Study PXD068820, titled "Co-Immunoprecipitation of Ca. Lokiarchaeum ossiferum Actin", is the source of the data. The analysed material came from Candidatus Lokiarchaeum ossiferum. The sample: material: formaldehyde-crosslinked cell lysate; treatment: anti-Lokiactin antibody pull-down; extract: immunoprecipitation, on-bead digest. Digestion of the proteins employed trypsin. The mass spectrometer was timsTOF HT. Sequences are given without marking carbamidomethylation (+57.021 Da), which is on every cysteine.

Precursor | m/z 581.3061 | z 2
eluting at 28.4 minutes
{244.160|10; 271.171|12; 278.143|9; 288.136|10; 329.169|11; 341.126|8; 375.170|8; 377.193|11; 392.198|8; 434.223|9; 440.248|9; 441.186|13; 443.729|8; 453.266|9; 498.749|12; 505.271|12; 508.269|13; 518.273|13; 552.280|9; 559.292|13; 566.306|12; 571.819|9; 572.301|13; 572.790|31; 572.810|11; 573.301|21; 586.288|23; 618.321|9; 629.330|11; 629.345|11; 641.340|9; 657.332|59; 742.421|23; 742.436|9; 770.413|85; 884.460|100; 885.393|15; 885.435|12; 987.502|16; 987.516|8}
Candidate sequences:
1. RDSLNALNMK | probable
Modified residues: none
Theoretical neutral mass: 1160.5972 Da
Explained intensity: 61%
Bond coverage: 4 of 9
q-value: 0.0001
From protein: Large ribosomal subunit protein uL11 (rpl11, A0ABY6HYH7)
Position in protein: 112-121
Observed mass: 1160.598 Da
Matched peaks: b6 2+ (329.169); y3-NH3 (375.170); b7-NH3 2+ (377.193); y3 (392.198); b8-NH3 2+ (434.223); y4 (505.271); y5-NH3 (559.292); precursor-H2O 2+ (572.301); precursor-NH3 2+ (572.790); b5 (586.288); b6 (657.332); a7 (742.421); b7 (770.413); b8 (884.460); y9-H2O (987.502)